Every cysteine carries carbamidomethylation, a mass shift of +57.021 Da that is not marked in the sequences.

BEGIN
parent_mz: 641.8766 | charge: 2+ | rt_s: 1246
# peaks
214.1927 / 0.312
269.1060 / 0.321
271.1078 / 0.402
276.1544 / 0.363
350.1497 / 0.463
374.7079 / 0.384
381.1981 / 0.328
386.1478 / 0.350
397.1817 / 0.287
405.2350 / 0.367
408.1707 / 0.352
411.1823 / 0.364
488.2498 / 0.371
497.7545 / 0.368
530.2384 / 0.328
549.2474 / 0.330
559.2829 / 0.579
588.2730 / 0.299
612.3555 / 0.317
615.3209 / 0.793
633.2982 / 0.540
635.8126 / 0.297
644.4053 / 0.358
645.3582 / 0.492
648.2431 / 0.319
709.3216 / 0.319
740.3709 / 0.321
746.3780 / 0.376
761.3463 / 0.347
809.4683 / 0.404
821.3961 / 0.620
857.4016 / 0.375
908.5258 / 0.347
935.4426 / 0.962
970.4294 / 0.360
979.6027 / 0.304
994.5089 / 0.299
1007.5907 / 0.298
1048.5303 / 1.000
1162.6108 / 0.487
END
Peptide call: RPTGQVVAVVEK [probable, 90%]
Modified residues: none; Calculated mass: 1281.7405 Da; Precursor error: -1.4 ppm; Bond coverage: 4 of 11; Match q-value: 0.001; Neutral mass: 1281.739 Da
Assignments:
| m/z | ion |
|---|---|
| 276.1544 | y2 |
| 405.2350 | b8++ |
| 644.4053 | y6 |
| 809.4683 | b8 |
| 908.5258 | b9 |
| 979.6027 | a10 |
| 1007.5907 | b10 |

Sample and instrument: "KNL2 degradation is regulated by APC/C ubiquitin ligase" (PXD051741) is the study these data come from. Origin (species): Arabidopsis thaliana. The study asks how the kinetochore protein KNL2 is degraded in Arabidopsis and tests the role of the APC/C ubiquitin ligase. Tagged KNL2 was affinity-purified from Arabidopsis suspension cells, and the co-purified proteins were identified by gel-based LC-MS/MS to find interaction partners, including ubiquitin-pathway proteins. Digestion: trypsin. Mass spectrometer: maXis.